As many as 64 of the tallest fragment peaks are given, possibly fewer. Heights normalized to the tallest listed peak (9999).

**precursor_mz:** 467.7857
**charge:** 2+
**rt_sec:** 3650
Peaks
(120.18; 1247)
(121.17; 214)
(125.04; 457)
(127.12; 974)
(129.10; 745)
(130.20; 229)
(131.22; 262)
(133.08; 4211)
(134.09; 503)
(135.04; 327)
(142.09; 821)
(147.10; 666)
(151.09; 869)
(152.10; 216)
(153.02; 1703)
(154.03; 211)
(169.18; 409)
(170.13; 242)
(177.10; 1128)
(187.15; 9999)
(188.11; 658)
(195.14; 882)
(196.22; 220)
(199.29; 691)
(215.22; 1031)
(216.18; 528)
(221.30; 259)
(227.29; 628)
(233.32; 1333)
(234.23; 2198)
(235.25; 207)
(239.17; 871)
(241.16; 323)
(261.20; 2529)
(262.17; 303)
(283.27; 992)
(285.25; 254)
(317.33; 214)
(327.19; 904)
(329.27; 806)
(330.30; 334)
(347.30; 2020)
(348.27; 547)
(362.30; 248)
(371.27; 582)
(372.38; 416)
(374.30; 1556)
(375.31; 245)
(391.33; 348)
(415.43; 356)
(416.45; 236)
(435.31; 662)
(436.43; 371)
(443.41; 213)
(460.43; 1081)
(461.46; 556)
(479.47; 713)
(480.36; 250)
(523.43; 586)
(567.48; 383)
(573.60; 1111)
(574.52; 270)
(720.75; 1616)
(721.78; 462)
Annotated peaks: 120.18 is immonium F, 187.15 is a(2), 215.22 is b(2), 234.23 is y(2), 329.27 is y(3)-H2O, 347.30 is y(3), 362.30 is b(3), 443.41 is y(4)-NH3, 460.43 is y(4), 573.60 is y(5), 574.52 is y(5) isotope
Assignment: DVFLILSK
Confidence: almost certain, 99%
Calculated monoisotopic mass: 933.5535 Da
Precursor error: +3.6 ppm
Cleavages seen: 5 of 7
Observed mass: 933.557 Da
Order not fixed by the main ion series: D1-V2, S7-K8

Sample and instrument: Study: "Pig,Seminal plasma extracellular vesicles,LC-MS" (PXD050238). Sample species: Sus scrofa domesticus. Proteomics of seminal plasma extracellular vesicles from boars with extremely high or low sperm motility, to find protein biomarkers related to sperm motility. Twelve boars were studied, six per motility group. Recorded for this sample: strain: Yorkshire; material: seminal plasma extracellular vesicles; extract: ultracentrifugation-isolated vesicles, urea lysis, FASP trypsin digest. Protein digestion was performed with trypsin. Mass spectrometer: Orbitrap Fusion. Fragmentation method: HCD. MS2 resolution: low (0.5 m/z tolerance).